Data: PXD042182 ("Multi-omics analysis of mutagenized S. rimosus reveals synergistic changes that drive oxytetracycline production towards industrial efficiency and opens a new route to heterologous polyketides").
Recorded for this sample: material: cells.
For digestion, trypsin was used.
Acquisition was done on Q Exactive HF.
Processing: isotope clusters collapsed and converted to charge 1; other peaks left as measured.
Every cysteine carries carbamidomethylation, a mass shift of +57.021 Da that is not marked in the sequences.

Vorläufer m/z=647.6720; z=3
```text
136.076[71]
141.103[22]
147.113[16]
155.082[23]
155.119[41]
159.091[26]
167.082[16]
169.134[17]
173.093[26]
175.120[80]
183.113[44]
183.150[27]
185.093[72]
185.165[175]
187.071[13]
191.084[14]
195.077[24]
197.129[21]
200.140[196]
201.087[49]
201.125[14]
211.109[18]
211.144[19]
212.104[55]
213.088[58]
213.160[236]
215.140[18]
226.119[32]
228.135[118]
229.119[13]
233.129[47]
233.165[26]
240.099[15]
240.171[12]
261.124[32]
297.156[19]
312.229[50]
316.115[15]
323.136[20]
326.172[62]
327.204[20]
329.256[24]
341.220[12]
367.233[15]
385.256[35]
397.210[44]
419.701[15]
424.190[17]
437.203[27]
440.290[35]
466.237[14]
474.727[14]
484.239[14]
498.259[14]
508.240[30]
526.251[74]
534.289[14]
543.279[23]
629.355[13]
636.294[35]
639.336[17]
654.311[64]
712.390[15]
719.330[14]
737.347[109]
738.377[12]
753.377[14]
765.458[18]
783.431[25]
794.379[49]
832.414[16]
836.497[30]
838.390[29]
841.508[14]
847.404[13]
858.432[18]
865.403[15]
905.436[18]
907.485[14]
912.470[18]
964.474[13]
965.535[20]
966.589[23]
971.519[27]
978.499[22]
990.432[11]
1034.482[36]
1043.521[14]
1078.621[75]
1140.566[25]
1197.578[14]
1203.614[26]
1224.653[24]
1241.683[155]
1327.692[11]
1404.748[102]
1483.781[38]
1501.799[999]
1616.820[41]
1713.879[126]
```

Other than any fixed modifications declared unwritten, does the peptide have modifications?
Nope.

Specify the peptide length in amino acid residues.
16 residues in total.

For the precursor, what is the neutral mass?
1939.994 Da = 3 × (m/z − 1.00728).

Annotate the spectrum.
1501.80 y12 | 200.14 a2 | 1241.68 y10 | 1713.88 y14 | 228.14 b2 | 1404.75 y11 | 175.12 y1 | 1078.62 y9 | 185.09 internal PD-CO | 136.08 imm. Y | 326.17 internal LPD | 213.09 internal PD | 233.13 internal PY-CO | 1616.82 y13 | 385.26 y3 | 261.12 internal PY | 183.15 internal LP-CO | 1224.65 y10-NH3 | 211.14 internal LP | 211.11 b2-NH3 | 424.19 internal PYY | 841.51 y7-NH3

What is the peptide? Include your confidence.
NLPDPYYGYGFIRPLR
Conf.: 99%

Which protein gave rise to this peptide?
Thermophilic serine proteinase (SRIMR7_10645, A0ABY3Z292), residues 282 to 297.

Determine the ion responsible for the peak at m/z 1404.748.
The ion y11 gives the peak at m/z 1404.748; it corresponds to the last 11 residues (YYGYGFIRPLR), charge 1+.